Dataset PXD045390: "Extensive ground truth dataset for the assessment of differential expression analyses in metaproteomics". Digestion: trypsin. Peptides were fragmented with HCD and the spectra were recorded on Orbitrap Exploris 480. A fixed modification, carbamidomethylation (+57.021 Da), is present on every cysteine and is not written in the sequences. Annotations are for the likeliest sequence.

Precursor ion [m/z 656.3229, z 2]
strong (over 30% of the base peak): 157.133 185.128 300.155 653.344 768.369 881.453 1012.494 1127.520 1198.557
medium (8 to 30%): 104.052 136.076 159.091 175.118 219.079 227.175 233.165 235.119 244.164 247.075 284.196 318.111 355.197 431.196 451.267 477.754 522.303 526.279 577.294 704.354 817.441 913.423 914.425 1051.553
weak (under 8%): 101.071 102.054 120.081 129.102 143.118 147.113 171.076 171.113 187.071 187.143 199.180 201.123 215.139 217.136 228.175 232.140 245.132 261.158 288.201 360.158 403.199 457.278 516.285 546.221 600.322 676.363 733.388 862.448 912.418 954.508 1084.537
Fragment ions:
175.12 → y1 +R
288.20 → y2 +I
451.27 → y3 +Y
522.30 → y4 +A
653.34 → y5 +M
768.37 → y6 +D
881.45 → y7 +L
1012.49 → y8 +M
1127.52 → y9 +D
1198.56 → y10 +A
185.13 → b2 +IA
300.16 → b3 +D
431.20 → b4 +M
157.13 → a2
403.20 → a4
187.07 → internal AD
217.14 → internal ML-CO
219.08 → internal DM-CO
245.13 → internal ML
247.08 → internal DM
318.11 → internal ADM
360.16 → internal DML
104.05 → immonium M
136.08 → immonium Y
Candidate peptides:
#1 IADMLDMAYIR (99%)
Molecular formula: C57H94N14O17S2
Precursor error: -3.8 ppm
Intensity explained: 69%
Backbone bonds with an ion: 10 of 10
Measured neutral mass: 1310.631 Da
Order not shown by the fragments: none